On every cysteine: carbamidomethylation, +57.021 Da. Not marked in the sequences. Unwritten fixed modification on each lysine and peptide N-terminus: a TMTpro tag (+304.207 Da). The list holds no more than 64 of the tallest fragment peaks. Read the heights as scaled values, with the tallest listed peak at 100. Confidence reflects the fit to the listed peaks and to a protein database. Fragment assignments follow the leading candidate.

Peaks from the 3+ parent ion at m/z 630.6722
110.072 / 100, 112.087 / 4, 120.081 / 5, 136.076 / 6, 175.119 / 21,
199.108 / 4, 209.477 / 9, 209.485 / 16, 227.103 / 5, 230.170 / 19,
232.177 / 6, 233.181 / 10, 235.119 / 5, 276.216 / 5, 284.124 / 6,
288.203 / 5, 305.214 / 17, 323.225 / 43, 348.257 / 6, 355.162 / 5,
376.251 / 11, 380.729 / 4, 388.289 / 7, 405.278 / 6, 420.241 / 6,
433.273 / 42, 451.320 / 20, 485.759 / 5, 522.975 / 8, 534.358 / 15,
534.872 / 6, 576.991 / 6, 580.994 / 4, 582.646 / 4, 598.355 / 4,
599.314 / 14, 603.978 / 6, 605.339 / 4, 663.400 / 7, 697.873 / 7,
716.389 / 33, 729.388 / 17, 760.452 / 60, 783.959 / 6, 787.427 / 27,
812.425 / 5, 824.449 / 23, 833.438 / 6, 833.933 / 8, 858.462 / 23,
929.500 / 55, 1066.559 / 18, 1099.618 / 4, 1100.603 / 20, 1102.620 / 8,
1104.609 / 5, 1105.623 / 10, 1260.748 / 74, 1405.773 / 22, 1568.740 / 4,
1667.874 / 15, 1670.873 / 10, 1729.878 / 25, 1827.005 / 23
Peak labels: {"110.072": "Imm-H", "284.124": "PAD internal", "305.214": "whole tag", "355.162": "PADA internal", "405.278": "a1", "433.273": "b1", "451.320": "y1", "534.358": "y2-CH4SO", "598.355": "y2", "663.400": "y3-CH4SO", "716.389": "b4", "760.452": "y4-CH4SO", "787.427": "b5", "824.449": "y4", "858.462": "b6", "929.500": "b7", "1066.559": "b8"}
Peptide: QPADAAAHPEM(+15.99)K
Confidence: high
Other candidates: n/a
Molecular formula: C69[13C]14H134N18[15N]4O25S; Calculated monoisotopic mass: 1888.9962 Da; Mass error: -0.8 ppm; Intensity explained: 47%; Cleavages seen: 8 of 11; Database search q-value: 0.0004; From protein: EMILIN-1 (EMILIN1, A0A9F5IV56); Residues: 218-229; Neutral mass: 1888.995 Da; Order taken from the database: P2-D4, P9-E10

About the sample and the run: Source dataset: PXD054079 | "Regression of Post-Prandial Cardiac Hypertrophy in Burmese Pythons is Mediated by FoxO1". The sample is from Python bivittatus. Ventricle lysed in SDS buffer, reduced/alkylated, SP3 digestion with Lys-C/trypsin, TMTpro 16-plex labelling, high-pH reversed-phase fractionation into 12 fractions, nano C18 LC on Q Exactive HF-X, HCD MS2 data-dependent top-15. Experimental condition: material: heart ventricle tissue; mixed: pooled feeding timepoints (TMT multiplex). Digestion enzyme: trypsin. The mass spectrometer was Q Exactive HF-X. Where isotope peaks gave a fragment's charge, it was converted to its singly charged m/z.